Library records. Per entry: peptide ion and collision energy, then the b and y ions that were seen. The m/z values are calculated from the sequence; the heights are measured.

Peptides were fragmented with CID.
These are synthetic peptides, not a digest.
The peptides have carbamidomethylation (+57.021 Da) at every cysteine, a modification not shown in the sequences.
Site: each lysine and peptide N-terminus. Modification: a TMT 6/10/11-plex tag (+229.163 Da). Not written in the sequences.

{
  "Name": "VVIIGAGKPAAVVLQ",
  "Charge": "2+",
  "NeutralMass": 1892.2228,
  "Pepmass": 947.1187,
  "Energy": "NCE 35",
  "mz_values": [329.24, 428.31, 541.39, 598.91, 654.48, 682.96, 697.42, 711.50, 718.47, 768.01, 782.53, 817.54, 839.56, 874.08, 1054.68, 1111.70, 1182.74, 1196.81, 1239.76, 1352.85, 1364.90, 1435.94, 1465.93, 1535.01, 1565.00],
  "intensity_values": [4, 11, 20, 17, 22, 9, 4, 9, 18, 68, 11, 100, 4, 91, 2, 7, 3, 24, 14, 6, 1, 1, 4, 2, 4],
  "ion": ["b1", "b2", "b3", "b8^2", "b4", "b10^2", "y7", "b5", "b11^2", "b12^2", "b6", "b13^2", "b7", "b14^2", "y8", "y9", "y10", "b8", "y11", "y12", "b10", "b11", "y13", "b12", "y14"]
}

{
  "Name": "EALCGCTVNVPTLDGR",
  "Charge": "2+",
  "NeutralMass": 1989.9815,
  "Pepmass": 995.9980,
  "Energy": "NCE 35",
  "mz_values": [347.17, 359.21, 430.25, 460.25, 543.33, 561.30, 616.31, 644.82, 658.35, 703.36, 724.83, 757.42, 760.39, 816.90, 871.46, 920.42, 970.53, 1021.46, 1071.58, 1120.53, 1231.61, 1234.58, 1288.63, 1333.64, 1430.70, 1448.66, 1531.74, 1561.75, 1632.78, 1644.83, 1759.86, 1816.88],
  "intensity_values": [4, 17, 21, 3, 23, 4, 1, 1, 81, 18, 1, 15, 12, 2, 22, 21, 13, 15, 12, 23, 10, 50, 32, 100, 5, 32, 3, 16, 21, 4, 52, 7],
  "ion": ["y3", "b1", "b2", "y4", "b3", "y5", "y11^2", "y12^2", "y6", "b4", "y13^2", "y7", "b5", "y15^2", "y8", "b6", "y9", "b7", "y10", "b8", "y11", "b9", "y12", "b10", "b11", "y13", "b12", "y14", "y15", "b13", "b14", "b15"]
}

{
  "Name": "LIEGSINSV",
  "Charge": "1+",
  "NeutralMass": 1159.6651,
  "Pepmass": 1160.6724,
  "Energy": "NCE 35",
  "mz_values": [343.25, 456.34, 576.30, 585.38, 642.40, 729.43, 818.43, 842.52, 956.56, 1043.59],
  "intensity_values": [25, 52, 2, 86, 32, 100, 6, 56, 52, 21],
  "ion": ["b1", "b2", "y6", "b3", "b4", "b5", "y8", "b6", "b7", "b8"]
}

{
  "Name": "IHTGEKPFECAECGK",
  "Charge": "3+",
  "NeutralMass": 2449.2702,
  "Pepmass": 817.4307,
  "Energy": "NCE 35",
  "mz_values": [240.66, 297.17, 343.25, 376.28, 433.30, 477.22, 480.31, 541.74, 562.85, 581.36, 593.33, 611.37, 615.28, 638.38, 663.80, 684.91, 722.37, 749.43, 767.42, 793.41, 829.44, 842.43, 864.96, 906.95, 929.48, 935.47, 953.44, 985.99, 1009.50, 1038.01, 1054.52, 1082.48, 1124.68, 1229.55, 1326.60],
  "intensity_values": [5, 2, 29, 17, 17, 5, 19, 2, 50, 12, 33, 2, 21, 21, 7, 17, 26, 48, 31, 21, 14, 62, 17, 10, 17, 38, 31, 43, 36, 5, 100, 12, 14, 5, 40],
  "ion": ["b2^2", "y3^2", "b1", "y1", "y2", "y6^2", "b2", "y7^2", "b6^2", "b3", "y3", "b7^2", "y8^2", "b4", "y9^2", "b8^2", "y4", "b9^2", "b5", "y5", "b10^2", "y10^2", "b11^2", "y11^2", "b12^2", "y12^2", "y6", "y13^2", "b13^2", "b14^2", "y14^2", "y7", "b6", "y8", "y9"]
}

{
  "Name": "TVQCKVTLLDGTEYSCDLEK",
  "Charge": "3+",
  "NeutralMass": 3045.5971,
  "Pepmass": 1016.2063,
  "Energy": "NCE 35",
  "mz_values": [331.22, 376.28, 430.29, 505.32, 538.32, 558.34, 572.28, 587.85, 618.40, 638.38, 694.92, 715.84, 718.38, 733.43, 751.46, 773.35, 808.98, 829.89, 837.49, 886.43, 888.01, 893.46, 952.53, 980.49, 986.49, 1034.06, 1075.63, 1077.58, 1143.56, 1157.59, 1174.70, 1215.11, 1245.14, 1271.65, 1272.60, 1275.75, 1309.17, 1336.17, 1358.70, 1373.65, 1388.83, 1430.67, 1501.92, 1545.69, 1616.94, 1658.78, 1771.86, 1872.91],
  "intensity_values": [1, 8, 3, 4, 4, 2, 2, 7, 13, 11, 13, 2, 2, 5, 16, 2, 100, 2, 7, 2, 7, 8, 19, 14, 5, 5, 2, 7, 15, 3, 4, 21, 1, 2, 10, 2, 1, 9, 3, 3, 3, 27, 3, 6, 3, 3, 1, 3],
  "ion": ["b1", "y1", "b2", "y2", "b5^2", "b3", "y7^2", "b6^2", "y3", "b7^2", "b8^2", "y10^2", "b4", "y4", "b9^2", "y11^2", "b10^2", "y12^2", "b11^2", "y13^2", "b12^2", "y5", "b13^2", "y6", "y15^2", "b14^2", "b5", "b15^2", "y7", "b16^2", "b6", "b17^2", "y17^2", "b18^2", "y8", "b7", "y18^2", "b19^2", "y19^2", "y9", "b8", "y10", "b9", "y11", "b10", "y12", "y13", "y14"]
}

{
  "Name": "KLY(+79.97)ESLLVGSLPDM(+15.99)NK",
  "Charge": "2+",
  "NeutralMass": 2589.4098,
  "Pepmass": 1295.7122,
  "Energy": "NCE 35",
  "mz_values": [376.28, 490.32, 587.43, 637.35, 700.51, 742.93, 752.38, 771.44, 814.96, 849.43, 871.50, 920.03, 943.54, 962.52, 977.54, 1049.55, 1051.06, 1072.58, 1106.57, 1108.08, 1159.62, 1205.64, 1272.70, 1318.72, 1385.78, 1431.81, 1484.85, 1518.84, 1541.87, 1628.91, 1647.88, 1741.99, 1839.04, 1890.91, 1954.07],
  "intensity_values": [6, 6, 17, 29, 10, 1, 2, 1, 3, 59, 1, 2, 6, 13, 7, 14, 4, 20, 78, 29, 7, 40, 14, 13, 43, 4, 100, 11, 14, 5, 2, 15, 1, 3, 37],
  "ion": ["y1", "y2", "b1", "y3", "b2", "b8^2", "y4", "b9^2", "b10^2", "y5", "b11^2", "b12^2", "b3", "y6", "b13^2", "y7", "b14^2", "b4", "y8", "b15^2", "b5", "y9", "b6", "y10", "b7", "y11", "b8", "y12", "b9", "b10", "y13", "b11", "b12", "y14", "b13"]
}

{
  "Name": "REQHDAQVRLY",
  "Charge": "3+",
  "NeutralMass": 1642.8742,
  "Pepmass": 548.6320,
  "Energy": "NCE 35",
  "mz_values": [182.08, 193.64, 258.16, 295.17, 322.19, 386.27, 390.72, 432.73, 448.23, 451.27, 483.75, 501.26, 515.31, 565.29, 597.31, 629.81, 643.37, 678.39, 731.91, 749.43, 780.43, 864.46, 895.46, 1001.52, 1129.57],
  "intensity_values": [5, 1, 4, 3, 6, 4, 13, 1, 100, 52, 9, 5, 5, 1, 7, 1, 4, 7, 4, 56, 1, 18, 1, 2, 2],
  "ion": ["y1", "b1^2", "b2^2", "y2", "b3^2", "b1", "b4^2", "y7^2", "b5^2", "y3", "b6^2", "y8^2", "b2", "y9^2", "b8^2", "y10^2", "b3", "y5", "b10^2", "y6", "b4", "y7", "b5", "y8", "y9"]
}

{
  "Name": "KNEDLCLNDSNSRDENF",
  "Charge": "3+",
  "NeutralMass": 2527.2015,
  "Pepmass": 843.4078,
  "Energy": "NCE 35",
  "mz_values": [280.13, 294.22, 351.24, 415.76, 473.27, 529.82, 587.43, 609.83, 666.37, 680.30, 701.47, 723.39, 735.80, 767.33, 780.91, 824.42, 830.51, 881.37, 924.96, 945.54, 968.41, 1003.01, 1058.62, 1060.53, 1083.43, 1125.05, 1182.07, 1197.48, 1218.66, 1310.56, 1331.74, 1470.59, 1583.68, 1698.70],
  "intensity_values": [1, 1, 2, 6, 80, 9, 2, 33, 17, 2, 10, 24, 2, 5, 100, 5, 1, 12, 3, 8, 43, 1, 4, 5, 10, 4, 5, 15, 1, 6, 2, 3, 11, 1],
  "ion": ["y2", "b1^2", "b2^2", "b3^2", "b4^2", "b5^2", "b1", "b6^2", "b7^2", "y5", "b2", "b8^2", "y12^2", "y6", "b9^2", "b10^2", "b3", "y7", "b12^2", "b4", "y8", "b13^2", "b5", "b14^2", "y9", "b15^2", "b16^2", "y10", "b6", "y11", "b7", "y12", "y13", "y14"]
}

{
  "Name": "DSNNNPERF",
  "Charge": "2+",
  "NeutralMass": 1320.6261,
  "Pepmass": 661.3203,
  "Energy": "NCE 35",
  "mz_values": [322.19, 331.67, 345.20, 388.69, 432.23, 451.23, 489.23, 546.27, 548.28, 578.78, 774.36, 776.37, 890.41, 977.44, 1000.45],
  "intensity_values": [14, 3, 22, 1, 5, 1, 2, 16, 13, 100, 34, 8, 3, 24, 21],
  "ion": ["y2", "y5^2", "b1", "y6^2", "b2", "y3", "y8^2", "b3", "y4", "b8^2", "b5", "y6", "y7", "y8", "b7"]
}

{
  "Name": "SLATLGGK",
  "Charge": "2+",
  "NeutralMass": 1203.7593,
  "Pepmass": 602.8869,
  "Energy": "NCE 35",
  "mz_values": [302.21, 317.20, 376.28, 430.29, 433.30, 490.32, 501.32, 704.45, 715.46, 772.48, 775.49, 829.50, 888.57],
  "intensity_values": [1, 23, 46, 38, 25, 100, 64, 51, 38, 19, 42, 7, 25],
  "ion": ["y4^2", "b1", "y1", "b2", "y2", "y3", "b3", "y5", "b5", "b6", "y6", "b7", "y7"]
}

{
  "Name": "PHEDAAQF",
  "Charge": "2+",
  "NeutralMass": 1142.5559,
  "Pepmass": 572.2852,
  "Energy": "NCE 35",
  "mz_values": [294.14, 354.68, 390.20, 425.72, 464.28, 489.75, 551.25, 593.32, 708.35, 779.39, 850.43],
  "intensity_values": [3, 3, 10, 17, 2, 100, 2, 2, 3, 6, 17],
  "ion": ["y2", "b4^2", "b5^2", "b6^2", "b2", "b7^2", "y5", "b3", "b4", "b5", "b6"]
}